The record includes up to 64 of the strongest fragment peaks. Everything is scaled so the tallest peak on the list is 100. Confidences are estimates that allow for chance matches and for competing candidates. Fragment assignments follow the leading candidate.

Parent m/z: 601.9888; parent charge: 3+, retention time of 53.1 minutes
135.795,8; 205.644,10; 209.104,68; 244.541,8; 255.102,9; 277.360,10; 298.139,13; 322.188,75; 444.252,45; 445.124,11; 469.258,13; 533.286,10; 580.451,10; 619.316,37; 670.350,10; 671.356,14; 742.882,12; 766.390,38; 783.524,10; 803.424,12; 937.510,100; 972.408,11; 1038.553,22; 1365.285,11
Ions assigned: 209.10 [b2], 298.14 [internal PAE], 322.19 [b3], 444.25 [y4-H2O], 469.26 [y9++], 533.29 [y5], 619.32 [b6], 670.35 [y6], 766.39 [b7], 937.51 [y9], 1038.55 [y10]
Best hit: AHLPAEFTPAVHASLDK [very likely, 90%]
Chemical formula: C82H126N22O24
Intensity explained: 76%
Bonds covered: 7 of 16
From protein: Hemoglobin subunit alpha (HBA1, P69905)
Organism: Homo sapiens
Precursor neutral mass: 1802.945 Da
Residues the ladder does not order: A1-H2, P4-E6, P9-V11, A13-K17

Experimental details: The origin of the sample is Homo sapiens. Experimental condition: material: tracheal aspirate; clinical group: intubated premature infant with lung injury. For digestion, trypsin was used. Acquired on Q Exactive with HCD.